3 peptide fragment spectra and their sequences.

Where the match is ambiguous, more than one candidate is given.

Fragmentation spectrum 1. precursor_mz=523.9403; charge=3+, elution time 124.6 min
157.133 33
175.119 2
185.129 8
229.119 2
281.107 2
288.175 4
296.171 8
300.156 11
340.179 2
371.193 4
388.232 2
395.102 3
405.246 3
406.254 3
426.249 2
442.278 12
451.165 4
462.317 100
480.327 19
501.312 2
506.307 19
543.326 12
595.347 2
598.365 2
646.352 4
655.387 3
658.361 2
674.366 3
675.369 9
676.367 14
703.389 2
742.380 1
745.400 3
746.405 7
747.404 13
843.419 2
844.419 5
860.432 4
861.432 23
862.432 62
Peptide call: ADLPC[+57.0215]GSTIGPLAAAR [highly likely, 90%]
Molecular formula: C66H112N20O22S | Mass error: +0.6 ppm | Bonds covered: 6 of 15 | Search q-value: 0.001 | Protein's organism: Mycobacterium tuberculosis | Measured neutral mass: 1568.799 Da
What each peak is: y1 (175.119); b3 (300.156); y4 (388.232); y5 (501.312); y6 (598.365); y7 (655.387)
Likely interfering peptide: AIDAMTPIGR/2 at m/z 522.78, with b2 (185.129); b4 (371.193); y4 (442.278); y5 (543.326); y6 (674.366); y7 (745.400); y8 (860.432)

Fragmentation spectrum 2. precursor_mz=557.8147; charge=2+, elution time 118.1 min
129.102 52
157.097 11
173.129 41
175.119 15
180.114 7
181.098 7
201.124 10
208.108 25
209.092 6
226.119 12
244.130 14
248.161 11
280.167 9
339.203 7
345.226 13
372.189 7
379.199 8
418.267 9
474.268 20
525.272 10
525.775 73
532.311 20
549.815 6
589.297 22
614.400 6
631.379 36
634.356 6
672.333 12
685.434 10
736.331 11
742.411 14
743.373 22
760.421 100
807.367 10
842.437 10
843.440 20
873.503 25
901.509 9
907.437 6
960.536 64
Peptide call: AAASEAALLAAR [highly likely, 90%]
Molecular formula: C47H83N15O16 | Mass error: +0.6 ppm | Bonds covered: 4 of 11 | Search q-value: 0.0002 | Protein's organism: Mycobacterium tuberculosis | Measured neutral mass: 1113.615 Da
What each peak is: y1 (175.119); y6 (614.400); y7 (685.434); y9 (901.509)

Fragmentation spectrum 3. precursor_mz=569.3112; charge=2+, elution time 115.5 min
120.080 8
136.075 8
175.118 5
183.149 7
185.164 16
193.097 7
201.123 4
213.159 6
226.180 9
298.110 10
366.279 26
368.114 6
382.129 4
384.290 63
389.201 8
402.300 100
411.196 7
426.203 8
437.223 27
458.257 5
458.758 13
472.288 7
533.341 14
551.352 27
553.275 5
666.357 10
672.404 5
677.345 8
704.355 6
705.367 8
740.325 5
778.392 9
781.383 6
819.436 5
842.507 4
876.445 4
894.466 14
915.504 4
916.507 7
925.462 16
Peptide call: IVFTGSTEVGK [highly likely, 90%]
Molecular formula: C51H84N12O17 | Mass error: +0.1 ppm | Bonds covered: 3 of 10 | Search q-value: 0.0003 | Protein's organism: Mycobacterium tuberculosis | Measured neutral mass: 1136.608 Da
What each peak is: immonium F (120.080); a2 (185.164); b2 (213.159); y7 (677.345); y8 (778.392); y9 (925.462)

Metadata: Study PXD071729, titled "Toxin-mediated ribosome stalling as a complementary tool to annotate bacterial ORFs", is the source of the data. Organism: Mycobacterium tuberculosis H37Rv. For digestion, trypsin was used. Which instrument? Orbitrap Eclipse.